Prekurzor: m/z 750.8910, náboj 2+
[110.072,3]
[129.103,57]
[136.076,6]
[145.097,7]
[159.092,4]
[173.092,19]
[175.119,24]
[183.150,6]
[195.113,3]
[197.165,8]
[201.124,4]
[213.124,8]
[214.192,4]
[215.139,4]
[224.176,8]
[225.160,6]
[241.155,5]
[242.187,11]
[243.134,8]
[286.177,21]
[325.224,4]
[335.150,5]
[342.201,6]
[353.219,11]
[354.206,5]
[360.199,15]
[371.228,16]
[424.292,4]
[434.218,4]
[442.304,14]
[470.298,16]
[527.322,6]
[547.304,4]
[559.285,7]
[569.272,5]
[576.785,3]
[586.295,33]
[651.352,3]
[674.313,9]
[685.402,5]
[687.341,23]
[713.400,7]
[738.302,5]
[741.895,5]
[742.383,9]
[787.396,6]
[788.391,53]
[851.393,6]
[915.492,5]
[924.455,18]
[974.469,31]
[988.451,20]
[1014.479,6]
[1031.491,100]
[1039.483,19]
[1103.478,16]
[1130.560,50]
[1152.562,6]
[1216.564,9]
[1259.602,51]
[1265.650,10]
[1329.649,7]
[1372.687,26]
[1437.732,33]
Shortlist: {"KLEVGWTTPEANR": "very high"}
PTMs: none
Chemical formula: C66H105N19O21
Matched intensity: 62%
Cleavages seen: 10 of 12
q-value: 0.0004
From protein: Fe2OG dioxygenase domain-containing protein (SMACR_02180, A0A8S8ZYS7)
Observed mass: 1499.767 Da
Ions assigned: 1031.491 y9, 788.391 y7, 1259.602 y11, 1130.560 y10, 586.295 y5, 974.469 y8, 1372.687 y12, 175.119 y1, 687.341 y6, 470.298 b4, 371.228 b3, 360.199 y3, 442.304 a4, 353.219 b3-18, 242.187 b2, 742.383 prec-17^2, 243.134 internal-LE, 224.176 b2-18, 713.400 b6, 342.201 internal-LEV, 225.160 b2-17, 527.322 b5, 685.402 a6, 741.895 prec-18^2, 569.272 y5-17, 354.206 b3-17, 915.492 b8, 214.192 a2, 215.139 internal-LE-28, 159.092 immonium W

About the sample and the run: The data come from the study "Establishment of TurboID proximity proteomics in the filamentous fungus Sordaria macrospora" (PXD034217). Sample organism: Sordaria macrospora. Sample conditions: material: mycelium; medium: Sordaria Westergaard's medium with 50 nM biotin and 40 mg/L arginine; time: 4 days growth; treatment: biotin boost 10 µM, 30 min; extract: biotin affinity purification (Strep-Tactin). enzyme=trypsin. Spectra from Q Exactive HF. Fragments with a clear isotope pattern were recalculated as singly charged ions.